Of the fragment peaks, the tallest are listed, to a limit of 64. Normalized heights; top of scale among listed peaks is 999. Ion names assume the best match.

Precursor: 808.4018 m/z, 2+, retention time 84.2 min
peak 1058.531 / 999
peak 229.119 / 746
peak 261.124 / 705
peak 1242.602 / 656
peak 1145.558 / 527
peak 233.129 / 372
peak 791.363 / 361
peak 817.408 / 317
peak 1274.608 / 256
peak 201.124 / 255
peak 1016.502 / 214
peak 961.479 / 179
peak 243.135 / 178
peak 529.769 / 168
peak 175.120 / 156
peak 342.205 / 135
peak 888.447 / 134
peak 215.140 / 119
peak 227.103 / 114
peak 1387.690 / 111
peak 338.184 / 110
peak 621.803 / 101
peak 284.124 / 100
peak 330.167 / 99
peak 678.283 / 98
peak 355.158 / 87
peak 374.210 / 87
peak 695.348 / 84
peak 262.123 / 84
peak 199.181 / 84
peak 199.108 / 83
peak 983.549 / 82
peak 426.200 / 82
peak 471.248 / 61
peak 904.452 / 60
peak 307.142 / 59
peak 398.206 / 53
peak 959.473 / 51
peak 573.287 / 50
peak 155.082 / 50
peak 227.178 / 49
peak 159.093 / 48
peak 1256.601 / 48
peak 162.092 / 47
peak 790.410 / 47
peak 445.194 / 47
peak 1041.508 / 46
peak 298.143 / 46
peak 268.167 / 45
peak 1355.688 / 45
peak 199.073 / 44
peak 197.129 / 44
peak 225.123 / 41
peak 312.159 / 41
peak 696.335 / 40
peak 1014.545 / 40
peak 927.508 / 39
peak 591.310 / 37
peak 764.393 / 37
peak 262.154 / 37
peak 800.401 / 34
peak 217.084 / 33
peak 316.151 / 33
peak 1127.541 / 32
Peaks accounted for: y1 +R (175.12); y2 +S (262.15); y5 +TVE (591.31); y7 +PE (817.41); y8 +A (888.45); y9 +A (959.47); y10 +G (1016.50); y11 +E (1145.56); y11 2+ (573.29); y12 +P (1242.60); y12 2+ (621.80); y13 +L (1355.69); b2 +[Delta:H(2)C(2)]-YA (261.12); b3 +L (374.21); y11-H2O (1127.54); a1 (162.09); a2 (233.13); internal-PEG (284.12); internal-APE (298.14); internal-ETV-H2O (312.16); internal-VES (316.15); internal-ETV (330.17); internal-PEGAA (426.20)
Likeliest peptide: [Delta:H(2)C(2)]-YALPEGAAPETVESR
Est. probability: 85%
Matched intensity: 43% | Bond coverage: 10 of 14 | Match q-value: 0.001 | Order taken from the database: Y1-A2, P9-E10, T11-E13

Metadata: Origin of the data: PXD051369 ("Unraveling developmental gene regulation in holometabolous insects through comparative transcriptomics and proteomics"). The sample under study is from Bombyx mori. Experimental condition: material: whole animal; time: pupa, day 3 post-pupation; stage: pupa. The enzyme used for digestion was trypsin. Instrument: Orbitrap Exploris 480, HCD.